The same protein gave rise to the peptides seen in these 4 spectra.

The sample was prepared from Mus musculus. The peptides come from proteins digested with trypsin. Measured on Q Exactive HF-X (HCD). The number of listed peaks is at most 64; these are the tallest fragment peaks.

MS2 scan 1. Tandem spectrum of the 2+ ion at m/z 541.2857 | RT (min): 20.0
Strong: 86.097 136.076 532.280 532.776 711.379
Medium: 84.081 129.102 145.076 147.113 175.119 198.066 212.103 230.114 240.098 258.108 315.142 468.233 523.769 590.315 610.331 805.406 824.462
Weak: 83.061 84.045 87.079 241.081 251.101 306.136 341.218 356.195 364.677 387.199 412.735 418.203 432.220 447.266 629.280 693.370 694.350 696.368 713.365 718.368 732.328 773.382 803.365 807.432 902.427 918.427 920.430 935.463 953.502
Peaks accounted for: 147.113 is y1 +K; 447.266 is y4 +RGS; 610.331 is y5 +Y; 711.379 is y6 +T; 356.195 is y6++; 824.462 is y7 +I; 412.735 is y7++; 953.502 is y8 +E; 258.108 is b2 +QE; 935.463 is b8; 468.233 is b8++; 129.102 is y1-H2O; 693.370 is y6-H2O; 694.350 is y6-NH3; 807.432 is y7-NH3; 240.098 is b2-H2O; 241.081 is b2-NH3; 387.199 is b6-H2O++; 918.427 is b8-NH3; 230.114 is a2; 532.280 is prec-H2O++; 532.776 is prec-NH3++; 84.045 is immonium E-H2O; 84.081 is immonium K-NH3; 86.097 is immonium L/I; 136.076 is immonium Y
Call: QEITYRGSK
Reliability: 99%
Probable second peptide in the scan: YDSGAPSTGTK, charge 2, m/z 542.25; its peaks: 590.315 is y6; 718.368 is y8; 805.406 is y9; 920.430 is y10

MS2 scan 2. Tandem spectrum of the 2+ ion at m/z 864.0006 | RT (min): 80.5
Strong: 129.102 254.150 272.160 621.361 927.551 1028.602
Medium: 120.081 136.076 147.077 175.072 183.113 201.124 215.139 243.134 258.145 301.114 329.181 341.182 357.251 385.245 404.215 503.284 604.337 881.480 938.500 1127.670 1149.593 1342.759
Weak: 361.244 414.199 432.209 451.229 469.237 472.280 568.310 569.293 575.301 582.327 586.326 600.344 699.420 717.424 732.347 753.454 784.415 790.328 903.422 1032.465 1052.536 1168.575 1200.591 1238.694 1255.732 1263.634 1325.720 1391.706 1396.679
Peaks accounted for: 503.284 is y4; 604.337 is y5 +T; 717.424 is y6 +L; 927.551 is y8 +PL; 1028.602 is y9 +T; 1127.670 is y10 +V; 1255.732 is y11 +Q; 1342.759 is y12 +S; 201.124 is b2 +LS; 272.160 is b3 +A; 385.245 is b4 +L; 472.280 is b5 +S; 600.344 is b6 +Q; 129.102 is y1-H2O; 258.145 is y2-H2O; 586.326 is y5-H2O; 1238.694 is y11-NH3; 1325.720 is y12-NH3; 183.113 is b2-H2O; 254.150 is b3-H2O; 582.327 is b6-H2O; 357.251 is a4; 215.139 is internal LT; 243.134 is internal IE; 329.181 is internal LSQ
Call: LSALSQVTPLLTNIEK
Reliability: 99%

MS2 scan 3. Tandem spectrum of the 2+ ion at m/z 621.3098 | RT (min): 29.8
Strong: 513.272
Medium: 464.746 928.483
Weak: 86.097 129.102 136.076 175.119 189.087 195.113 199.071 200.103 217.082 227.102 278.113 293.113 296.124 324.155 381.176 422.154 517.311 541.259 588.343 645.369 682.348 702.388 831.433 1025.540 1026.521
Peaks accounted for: 175.119 is y1 +R; 517.311 is y5; 588.343 is y6 +A; 645.369 is y7 +G; 702.388 is y8 +G; 831.433 is y9 +E; 928.483 is y10 +P; 464.746 is y10++; 1025.540 is y11 +P; 513.272 is y11++; 217.082 is b2 +ES; 199.071 is b2-H2O; 296.124 is b3-H2O; 189.087 is a2; 195.113 is internal PP; 200.103 is internal AGA; 227.102 is internal PE; 324.155 is internal PPE; 381.176 is internal PPEG; 86.097 is immonium L/I
Call: ESPPEGGAGATLR
Reliability: 99%

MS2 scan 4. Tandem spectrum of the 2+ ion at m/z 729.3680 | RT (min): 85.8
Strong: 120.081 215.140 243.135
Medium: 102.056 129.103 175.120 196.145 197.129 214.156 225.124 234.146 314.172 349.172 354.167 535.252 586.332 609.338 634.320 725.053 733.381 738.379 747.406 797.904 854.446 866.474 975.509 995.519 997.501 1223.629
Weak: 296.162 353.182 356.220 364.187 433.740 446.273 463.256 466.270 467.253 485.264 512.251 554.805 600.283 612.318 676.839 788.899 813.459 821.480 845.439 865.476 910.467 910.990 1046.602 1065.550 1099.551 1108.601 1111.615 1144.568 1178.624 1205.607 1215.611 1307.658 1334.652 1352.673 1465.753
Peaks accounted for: 234.146 is y2 +SK; 349.172 is y3 +D; 535.252 is y4 +W; 634.320 is y5 +V; 747.406 is y6 +L; 910.467 is y7 +Y; 997.501 is y8 +S; 1144.568 is y9 +F; 1215.611 is y10 +A; 243.135 is b2 +EL; 314.172 is b3 +A; 129.103 is y1-H2O; 225.124 is b2-H2O; 296.162 is b3-H2O; 102.056 is a1; 215.140 is a2; 364.187 is internal SYL; 463.256 is internal SYLV; 120.081 is immonium F
Call: ELAFSYLVWDSK
Reliability: 99%

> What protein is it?
LINE-1 type transposase domain-containing protein 1 (L1td1, Q587J6).

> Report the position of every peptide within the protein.
ESPPEGGAGATLR (192-204), ELAFSYLVWDSK (432-443), LSALSQVTPLLTNIEK (494-509), QEITYRGSK (699-707).

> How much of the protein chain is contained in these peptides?
In residues: 50 of 782, or 6%.